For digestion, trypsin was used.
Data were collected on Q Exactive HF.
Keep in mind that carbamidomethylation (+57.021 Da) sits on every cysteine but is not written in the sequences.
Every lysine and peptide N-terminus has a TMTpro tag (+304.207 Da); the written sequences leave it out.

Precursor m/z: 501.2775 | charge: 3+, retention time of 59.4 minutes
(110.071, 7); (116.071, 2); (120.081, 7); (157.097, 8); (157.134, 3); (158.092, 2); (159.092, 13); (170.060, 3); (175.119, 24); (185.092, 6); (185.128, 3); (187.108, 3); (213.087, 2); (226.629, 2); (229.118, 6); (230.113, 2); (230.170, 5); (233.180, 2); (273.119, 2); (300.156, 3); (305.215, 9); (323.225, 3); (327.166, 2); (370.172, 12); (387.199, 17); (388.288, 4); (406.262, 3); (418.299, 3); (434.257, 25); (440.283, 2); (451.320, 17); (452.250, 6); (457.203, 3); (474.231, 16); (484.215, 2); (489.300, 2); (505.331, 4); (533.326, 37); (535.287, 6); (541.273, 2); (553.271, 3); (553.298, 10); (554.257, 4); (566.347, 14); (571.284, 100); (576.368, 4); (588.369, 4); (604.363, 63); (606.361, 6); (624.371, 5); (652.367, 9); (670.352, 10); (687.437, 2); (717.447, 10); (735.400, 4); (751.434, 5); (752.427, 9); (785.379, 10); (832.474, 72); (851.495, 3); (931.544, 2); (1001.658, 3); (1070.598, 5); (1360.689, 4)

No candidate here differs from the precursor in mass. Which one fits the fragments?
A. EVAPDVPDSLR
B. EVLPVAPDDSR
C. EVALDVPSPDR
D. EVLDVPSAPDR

It is C, EVALDVPSPDR. Matches (b and y ions) = 4 for A, 3 for B, 12 for C and 4 for D.

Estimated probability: 99%
Peak annotations: 157.097 is int. PS-CO; 157.134 is int. AL-CO; 158.092 is y1-NH3; 175.119 is y1; 185.092 is int. PS; 185.128 is int. AL; 213.087 is int. PD; 229.118 is int. LD; 273.119 is y2-NH3; 300.156 is int. ALD; 305.215 is cleaved tag; 327.166 is y6-NH3(2+); 370.172 is y3-NH3; 387.199 is y3; 406.262 is a1; 434.257 is b1; 457.203 is y4-NH3; 474.231 is y4; 505.331 is a2; 533.326 is b2; 553.271 is y5-H2O; 554.257 is y5-NH3; 571.284 is y5; 576.368 is a3; 604.363 is b3; 670.352 is y6; 717.447 is b4; 785.379 is y7; 832.474 is b5; 931.544 is b6